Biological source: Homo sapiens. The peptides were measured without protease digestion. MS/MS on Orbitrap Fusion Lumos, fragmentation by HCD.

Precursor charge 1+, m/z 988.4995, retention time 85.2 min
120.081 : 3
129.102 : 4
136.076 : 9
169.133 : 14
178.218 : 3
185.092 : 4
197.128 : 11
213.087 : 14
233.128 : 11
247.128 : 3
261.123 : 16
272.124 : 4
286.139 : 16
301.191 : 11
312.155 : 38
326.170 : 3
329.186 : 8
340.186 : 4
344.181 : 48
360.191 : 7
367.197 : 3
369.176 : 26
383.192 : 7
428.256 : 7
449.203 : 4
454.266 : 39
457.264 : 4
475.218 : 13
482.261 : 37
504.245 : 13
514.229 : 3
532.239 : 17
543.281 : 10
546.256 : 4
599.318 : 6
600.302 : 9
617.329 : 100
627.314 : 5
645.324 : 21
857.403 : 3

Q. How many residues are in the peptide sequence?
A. It has 9 residues.

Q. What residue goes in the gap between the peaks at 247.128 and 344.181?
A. The two peaks differ by 97.053; this matches proline (P), residue mass 97.053.

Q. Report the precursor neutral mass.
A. Mass (neutral) 987.492 Da, computed as (m/z − 1.00728) × 1.

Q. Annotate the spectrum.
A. immonium Y at 136.076, a2 at 233.128, y2 at 247.128, b2 at 261.123, int VDG at 272.124, int DGL at 286.139, int PVD at 312.155, y3-H2O at 326.170, y3 at 344.181, b3 at 360.191, int PVDG at 369.176, int DGLP at 383.192, y4 at 457.264, b4 at 475.218, int PVDGL at 482.261, a5 at 504.245, b5-H2O at 514.229, b5 at 532.239, a6 at 617.329, b6-H2O at 627.314, b6 at 645.324, b8 at 857.403

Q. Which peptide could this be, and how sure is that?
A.
#1 YPVDGLPDL | 99%

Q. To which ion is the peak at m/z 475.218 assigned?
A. The identity of the m/z 475.218 peak is b4: the first 4 residues (YPVD), charge 1+.

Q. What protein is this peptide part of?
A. Catenin beta-1 (CTNNB1, P35222), residues 748 to 756.

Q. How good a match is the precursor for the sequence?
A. From the calculated m/z, 988.4986, an error of +0.9 ppm follows.